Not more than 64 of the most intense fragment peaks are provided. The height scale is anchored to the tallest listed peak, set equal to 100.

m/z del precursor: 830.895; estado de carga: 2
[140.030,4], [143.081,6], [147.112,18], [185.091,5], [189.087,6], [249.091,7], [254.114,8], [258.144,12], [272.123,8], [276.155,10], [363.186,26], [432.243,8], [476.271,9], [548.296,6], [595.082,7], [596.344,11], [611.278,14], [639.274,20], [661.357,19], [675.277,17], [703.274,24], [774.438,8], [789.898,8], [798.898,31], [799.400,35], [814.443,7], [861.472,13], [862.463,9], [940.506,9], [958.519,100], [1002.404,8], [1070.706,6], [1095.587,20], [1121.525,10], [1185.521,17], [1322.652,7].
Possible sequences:
* STTM(+15.99)EHPSLGQLSEK (confident)
Modified residues: oxidation on M4
Elemental formula: C68H113N19O27S
Matched intensity: 83%
Measured neutral mass: 1659.775 Da
Order not fixed by the main ion series: S1-T2, T3-E5, G10-Q11
Fragment annotation: y1 (147.112), int(PS) (185.091), b2 (189.087), int(TM(+15.99)) (249.091), y2-H2O (258.144), b3-H2O (272.123), y2 (276.155), y3 (363.186), y4 (476.271), y10 2+ (548.296), int(PSLGQL) (596.344), b6-CH4SO (639.274), y6 (661.357), a6 (675.277), b6 (703.274), y7 (774.438), p-CH4SO 2+ (798.898), p-CH4SO 2+ isotope (799.400), y8 (861.472), y9-H2O (940.506), y9 (958.519), y10 (1095.587), b11-CH4SO (1121.525), b11 (1185.521)

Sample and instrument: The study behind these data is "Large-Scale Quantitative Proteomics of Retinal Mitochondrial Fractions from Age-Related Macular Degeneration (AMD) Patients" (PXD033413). Organism(s): Homo sapiens. Recorded for this sample: material: retinal pigment epithelium, organelle-enriched fraction; clinical group: early AMD (Minnesota Grading System stage 2). Digested with trypsin. MS used: Orbitrap Fusion Lumos.